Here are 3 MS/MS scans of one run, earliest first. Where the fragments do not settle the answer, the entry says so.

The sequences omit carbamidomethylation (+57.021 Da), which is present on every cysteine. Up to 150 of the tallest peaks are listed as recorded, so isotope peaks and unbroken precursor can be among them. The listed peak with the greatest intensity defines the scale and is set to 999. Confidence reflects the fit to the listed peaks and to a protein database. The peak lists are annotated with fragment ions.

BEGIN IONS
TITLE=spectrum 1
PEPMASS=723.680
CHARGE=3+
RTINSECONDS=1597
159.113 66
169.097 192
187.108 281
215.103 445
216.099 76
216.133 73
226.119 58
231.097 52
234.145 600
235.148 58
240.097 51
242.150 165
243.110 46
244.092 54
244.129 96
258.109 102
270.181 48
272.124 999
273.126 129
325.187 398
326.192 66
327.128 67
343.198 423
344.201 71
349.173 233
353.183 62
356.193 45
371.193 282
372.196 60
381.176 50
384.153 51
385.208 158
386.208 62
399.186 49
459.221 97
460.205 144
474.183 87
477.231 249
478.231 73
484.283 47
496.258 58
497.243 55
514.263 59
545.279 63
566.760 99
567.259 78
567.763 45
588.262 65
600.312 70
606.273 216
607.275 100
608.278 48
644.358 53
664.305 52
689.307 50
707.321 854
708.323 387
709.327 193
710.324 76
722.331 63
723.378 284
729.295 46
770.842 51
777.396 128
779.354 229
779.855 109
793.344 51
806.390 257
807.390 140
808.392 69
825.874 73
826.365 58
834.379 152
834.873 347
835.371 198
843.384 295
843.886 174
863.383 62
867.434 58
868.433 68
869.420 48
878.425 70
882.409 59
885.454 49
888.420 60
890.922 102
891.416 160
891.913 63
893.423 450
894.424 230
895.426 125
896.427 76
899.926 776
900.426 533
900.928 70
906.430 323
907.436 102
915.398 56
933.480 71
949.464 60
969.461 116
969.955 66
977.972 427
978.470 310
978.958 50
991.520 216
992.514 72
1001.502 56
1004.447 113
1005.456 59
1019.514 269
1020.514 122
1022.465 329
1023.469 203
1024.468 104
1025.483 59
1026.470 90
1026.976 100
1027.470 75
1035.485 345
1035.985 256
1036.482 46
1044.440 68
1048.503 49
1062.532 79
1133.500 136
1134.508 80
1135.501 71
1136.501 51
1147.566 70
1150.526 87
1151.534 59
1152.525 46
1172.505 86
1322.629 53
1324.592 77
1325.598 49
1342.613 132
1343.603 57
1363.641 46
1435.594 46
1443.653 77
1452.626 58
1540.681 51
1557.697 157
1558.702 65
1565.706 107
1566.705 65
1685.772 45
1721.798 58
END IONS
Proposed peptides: none found

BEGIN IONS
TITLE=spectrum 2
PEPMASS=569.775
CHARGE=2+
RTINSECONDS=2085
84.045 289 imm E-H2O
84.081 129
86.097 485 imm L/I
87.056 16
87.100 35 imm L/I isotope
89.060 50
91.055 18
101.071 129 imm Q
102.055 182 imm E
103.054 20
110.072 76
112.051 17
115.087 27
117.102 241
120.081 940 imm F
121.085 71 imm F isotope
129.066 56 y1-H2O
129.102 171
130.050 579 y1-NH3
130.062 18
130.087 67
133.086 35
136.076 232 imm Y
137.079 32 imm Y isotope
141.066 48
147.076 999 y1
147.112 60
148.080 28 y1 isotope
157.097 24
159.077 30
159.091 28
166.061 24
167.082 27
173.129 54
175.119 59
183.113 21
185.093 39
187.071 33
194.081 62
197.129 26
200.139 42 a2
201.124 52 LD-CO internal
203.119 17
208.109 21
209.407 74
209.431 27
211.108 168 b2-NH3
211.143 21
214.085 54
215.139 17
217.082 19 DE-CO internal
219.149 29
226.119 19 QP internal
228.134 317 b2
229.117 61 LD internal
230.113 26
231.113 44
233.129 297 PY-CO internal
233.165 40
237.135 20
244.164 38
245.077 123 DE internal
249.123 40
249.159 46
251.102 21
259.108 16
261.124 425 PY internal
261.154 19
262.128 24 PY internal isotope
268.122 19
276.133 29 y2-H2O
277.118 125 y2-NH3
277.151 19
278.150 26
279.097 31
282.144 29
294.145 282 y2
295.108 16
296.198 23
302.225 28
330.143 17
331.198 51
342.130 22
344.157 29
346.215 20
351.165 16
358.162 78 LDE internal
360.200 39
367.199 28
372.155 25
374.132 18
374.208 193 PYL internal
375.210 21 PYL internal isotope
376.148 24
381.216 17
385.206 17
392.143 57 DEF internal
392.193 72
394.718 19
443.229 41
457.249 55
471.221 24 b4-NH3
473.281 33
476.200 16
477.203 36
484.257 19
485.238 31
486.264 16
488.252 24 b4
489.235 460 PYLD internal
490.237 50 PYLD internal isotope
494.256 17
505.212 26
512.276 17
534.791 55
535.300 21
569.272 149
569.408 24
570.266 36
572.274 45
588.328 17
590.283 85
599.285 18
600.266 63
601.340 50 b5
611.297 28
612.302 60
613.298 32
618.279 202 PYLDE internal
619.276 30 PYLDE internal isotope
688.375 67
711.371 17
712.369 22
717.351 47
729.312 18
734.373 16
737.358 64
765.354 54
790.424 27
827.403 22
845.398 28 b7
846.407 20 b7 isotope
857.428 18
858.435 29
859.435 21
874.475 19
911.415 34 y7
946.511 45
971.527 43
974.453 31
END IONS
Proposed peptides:
- VQPYLDEFQ | 95%
Formula: C53H75N11O17 | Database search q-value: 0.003 | Stretches of unproven order: V1-Q2, P3-Y4, D6-E7

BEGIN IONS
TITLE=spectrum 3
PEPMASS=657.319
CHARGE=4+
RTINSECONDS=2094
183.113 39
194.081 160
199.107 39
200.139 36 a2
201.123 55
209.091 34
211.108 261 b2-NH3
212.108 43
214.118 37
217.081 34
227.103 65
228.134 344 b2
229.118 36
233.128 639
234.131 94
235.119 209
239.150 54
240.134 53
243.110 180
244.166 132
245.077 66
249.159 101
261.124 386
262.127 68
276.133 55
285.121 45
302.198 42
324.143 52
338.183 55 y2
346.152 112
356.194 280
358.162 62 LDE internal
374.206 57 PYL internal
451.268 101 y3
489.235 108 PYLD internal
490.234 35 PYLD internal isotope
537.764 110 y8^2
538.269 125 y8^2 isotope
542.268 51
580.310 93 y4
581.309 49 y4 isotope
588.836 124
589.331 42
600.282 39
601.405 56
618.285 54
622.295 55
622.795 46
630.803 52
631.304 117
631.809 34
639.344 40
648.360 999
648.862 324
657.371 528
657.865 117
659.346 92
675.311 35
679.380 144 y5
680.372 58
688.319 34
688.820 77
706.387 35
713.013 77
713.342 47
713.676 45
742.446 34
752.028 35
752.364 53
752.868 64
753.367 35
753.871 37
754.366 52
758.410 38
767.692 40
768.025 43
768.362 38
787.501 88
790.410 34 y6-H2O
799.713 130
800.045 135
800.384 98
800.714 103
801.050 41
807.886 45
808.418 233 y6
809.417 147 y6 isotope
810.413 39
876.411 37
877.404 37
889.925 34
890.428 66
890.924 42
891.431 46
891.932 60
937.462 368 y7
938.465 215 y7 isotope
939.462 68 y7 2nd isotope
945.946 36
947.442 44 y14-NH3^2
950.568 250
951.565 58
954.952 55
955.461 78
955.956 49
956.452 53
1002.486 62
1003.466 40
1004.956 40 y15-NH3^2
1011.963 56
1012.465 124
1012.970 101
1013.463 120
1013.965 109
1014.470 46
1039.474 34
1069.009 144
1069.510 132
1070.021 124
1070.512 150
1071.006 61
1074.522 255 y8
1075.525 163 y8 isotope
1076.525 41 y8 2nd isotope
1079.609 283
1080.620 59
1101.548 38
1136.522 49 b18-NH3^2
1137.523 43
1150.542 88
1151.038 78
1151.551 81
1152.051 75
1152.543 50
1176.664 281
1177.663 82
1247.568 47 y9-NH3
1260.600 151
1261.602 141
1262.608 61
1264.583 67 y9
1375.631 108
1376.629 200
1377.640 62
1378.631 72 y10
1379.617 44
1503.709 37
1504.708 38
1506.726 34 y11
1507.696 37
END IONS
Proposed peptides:
- VQPYLDEFQKNW[Trp->Kynurenin]HEEVELYR | 65%

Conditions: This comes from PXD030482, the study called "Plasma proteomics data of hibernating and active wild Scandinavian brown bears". Material from Ursus arctos arctos was analysed. Recorded for this sample: material: blood plasma (EDTA); extract: 50K MWCO filter permeate. The digestion used trypsin. Instrument: Q Exactive HF (fragmentation by HCD).